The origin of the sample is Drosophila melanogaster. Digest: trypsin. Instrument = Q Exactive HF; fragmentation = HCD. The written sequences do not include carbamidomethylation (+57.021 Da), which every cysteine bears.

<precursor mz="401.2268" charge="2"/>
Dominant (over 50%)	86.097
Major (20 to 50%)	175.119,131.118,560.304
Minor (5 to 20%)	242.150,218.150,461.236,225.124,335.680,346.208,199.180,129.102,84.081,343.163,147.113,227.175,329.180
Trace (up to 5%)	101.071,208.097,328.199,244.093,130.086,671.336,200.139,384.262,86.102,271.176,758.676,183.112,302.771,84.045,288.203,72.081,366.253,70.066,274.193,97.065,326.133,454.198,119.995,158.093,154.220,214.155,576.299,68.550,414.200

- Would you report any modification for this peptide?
  Nope.

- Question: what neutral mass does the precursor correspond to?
  (m/z − 1.00728) × 2 = 800.439 Da.

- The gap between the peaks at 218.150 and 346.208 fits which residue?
  The gap equals 128.058 and corresponds to glutamine (Q), which has a residue mass of 128.059.

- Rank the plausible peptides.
  LQVDQAK - 99%

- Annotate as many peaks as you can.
  72.08 [imm. V] | 84.05 [imm. Q-NH3] | 84.08 [imm. K-NH3] | 86.10 [imm. L/I] | 101.07 [imm. Q] | 129.10 [y1-H2O] | 130.09 [y1-NH3] | 147.11 [y1] | 200.14 [y2-H2O] | 214.16 [a2] | 218.15 [y2] | 225.12 [b2-NH3] | 242.15 [b2] | 244.09 [DQ internal] | 328.20 [y3-H2O] | 329.18 [y3-NH3] | 335.68 [y6-H2O²⁺] | 343.16 [QVD internal] | 346.21 [y3] | 414.20 [VDQA internal] | 461.24 [y4] | 560.30 [y5] | 671.34 [y6-NH3]

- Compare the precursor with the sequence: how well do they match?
  Computed m/z 401.2269, giving -0.2 ppm error.

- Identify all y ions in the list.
  y1, y2, y3, y4 and y5.

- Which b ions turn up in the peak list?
  b2.

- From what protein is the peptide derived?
  Phosphate carrier protein, mitochondrial (Mpcp2, Q9XZE4), residues 90 to 96.